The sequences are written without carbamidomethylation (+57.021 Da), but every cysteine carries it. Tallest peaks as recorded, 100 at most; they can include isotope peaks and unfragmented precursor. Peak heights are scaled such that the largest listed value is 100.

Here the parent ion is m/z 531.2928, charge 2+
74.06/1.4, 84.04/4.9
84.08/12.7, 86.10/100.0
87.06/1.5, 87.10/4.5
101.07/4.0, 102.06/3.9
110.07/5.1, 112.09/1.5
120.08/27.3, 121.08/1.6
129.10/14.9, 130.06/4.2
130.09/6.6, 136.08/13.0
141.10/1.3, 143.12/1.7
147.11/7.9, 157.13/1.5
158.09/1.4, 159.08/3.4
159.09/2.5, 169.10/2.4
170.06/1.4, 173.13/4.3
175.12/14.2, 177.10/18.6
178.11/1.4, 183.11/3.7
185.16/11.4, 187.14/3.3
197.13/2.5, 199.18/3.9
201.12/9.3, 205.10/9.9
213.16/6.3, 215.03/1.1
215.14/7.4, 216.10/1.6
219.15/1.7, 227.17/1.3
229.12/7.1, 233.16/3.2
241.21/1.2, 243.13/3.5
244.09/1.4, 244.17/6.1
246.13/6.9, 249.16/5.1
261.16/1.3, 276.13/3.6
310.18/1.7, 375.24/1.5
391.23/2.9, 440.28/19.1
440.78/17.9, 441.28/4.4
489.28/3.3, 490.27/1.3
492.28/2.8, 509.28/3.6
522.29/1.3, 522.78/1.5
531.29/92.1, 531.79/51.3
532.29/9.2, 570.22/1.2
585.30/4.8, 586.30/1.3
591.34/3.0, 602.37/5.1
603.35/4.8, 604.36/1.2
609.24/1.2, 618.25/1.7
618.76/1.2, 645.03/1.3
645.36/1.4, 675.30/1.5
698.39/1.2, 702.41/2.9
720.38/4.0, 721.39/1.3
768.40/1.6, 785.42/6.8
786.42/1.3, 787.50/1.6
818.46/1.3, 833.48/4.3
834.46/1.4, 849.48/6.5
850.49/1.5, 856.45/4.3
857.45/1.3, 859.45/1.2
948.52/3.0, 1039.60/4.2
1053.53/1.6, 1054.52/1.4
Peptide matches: {"IDIEVTFPK": "90%"}
Molecular formula: C50H80N10O15 | Precursor error: -8.9 ppm | Bond coverage: 8 of 8 | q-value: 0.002 | Protein match: Uncharacterized protein (A0A7M7G980) | Residues: 108-116 | Taxon: Nasonia vitripennis
Matched peaks: 74.06 -> immonium T | 84.04 -> immonium E-H2O | 84.08 -> immonium K-NH3 | 86.10 -> immonium L/I | 87.10 -> immonium L/I M+1 | 102.06 -> immonium E | 120.08 -> immonium F | 121.08 -> immonium F M+1 | 129.10 -> y1-H2O | 130.09 -> y1-NH3 | 147.11 -> y1 | 201.12 -> a2 | 229.12 -> b2 | 244.17 -> y2 | 391.23 -> y3 | 492.28 -> y4 | 522.29 -> precursor-H2O++ | 522.78 -> precursor-NH3++ | 591.34 -> y5 | 720.38 -> y6 | 721.39 -> y6 M+1 | 833.48 -> y7 | 948.52 -> y8

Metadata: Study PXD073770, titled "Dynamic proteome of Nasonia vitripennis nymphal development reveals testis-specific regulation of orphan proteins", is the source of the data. In terms of species, the sample is from Nasonia vitripennis. Protease used: trypsin. Mass spectrometer used: Q Exactive HF.